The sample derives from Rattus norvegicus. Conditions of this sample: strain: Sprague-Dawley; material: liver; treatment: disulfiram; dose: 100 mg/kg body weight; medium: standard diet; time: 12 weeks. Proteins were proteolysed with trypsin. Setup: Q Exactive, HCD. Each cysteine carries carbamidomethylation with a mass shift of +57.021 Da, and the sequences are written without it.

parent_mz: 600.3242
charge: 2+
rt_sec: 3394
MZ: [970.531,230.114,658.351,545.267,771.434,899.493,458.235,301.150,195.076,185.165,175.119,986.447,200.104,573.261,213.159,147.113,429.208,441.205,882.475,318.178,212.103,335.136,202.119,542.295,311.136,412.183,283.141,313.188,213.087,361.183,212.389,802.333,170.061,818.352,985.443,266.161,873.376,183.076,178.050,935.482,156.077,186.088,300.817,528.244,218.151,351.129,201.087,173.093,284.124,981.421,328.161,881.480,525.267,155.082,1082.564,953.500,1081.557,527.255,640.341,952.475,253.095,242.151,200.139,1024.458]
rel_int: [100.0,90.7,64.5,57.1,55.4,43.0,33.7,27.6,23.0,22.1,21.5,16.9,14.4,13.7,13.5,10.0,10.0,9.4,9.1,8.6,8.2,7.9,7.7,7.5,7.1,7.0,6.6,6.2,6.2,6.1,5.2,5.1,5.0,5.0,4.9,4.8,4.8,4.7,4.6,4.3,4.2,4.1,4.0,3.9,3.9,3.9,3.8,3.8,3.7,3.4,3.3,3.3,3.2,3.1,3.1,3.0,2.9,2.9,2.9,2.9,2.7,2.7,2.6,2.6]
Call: TQAQLLSPGER, high
Mods: none
Precursor error: +2.7 ppm
Intensity explained: 75%
Backbone bonds with an ion: 8 of 10
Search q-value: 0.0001
Protein: DNA damage inducible 1 homolog 2 (Ddi2, A0A8I5Y0Y2)
Measured neutral mass: 1198.634 Da
Stretches of unproven order: T1-Q2, G9-E10
Assigned peaks: y9 970.531 | b2 230.114 | y6 658.351 | y5 545.267 | y7 771.434 | y8 899.493 | y4 458.235 | b3 301.150 | y1 175.119 | int. QA 200.104 | b4 429.208 | y4-NH3 441.205 | y8-NH3 882.475 | b2-H2O 212.103 | a2 202.119 | b5 542.295 | b4-NH3 412.183 | b3-H2O 283.141 | int. AQL 313.188 | b2-NH3 213.087 | y3 361.183 | y5-NH3 528.244 | b3-NH3 284.124 | int. QAQ 328.161 | y8-H2O 881.480 | b5-NH3 525.267 | int. PG 155.082 | y10-NH3 M+1 1082.564 | y9-NH3 953.500 | y10-NH3 1081.557 | y5-H2O 527.255 | y6-H2O 640.341 | int. QL 242.151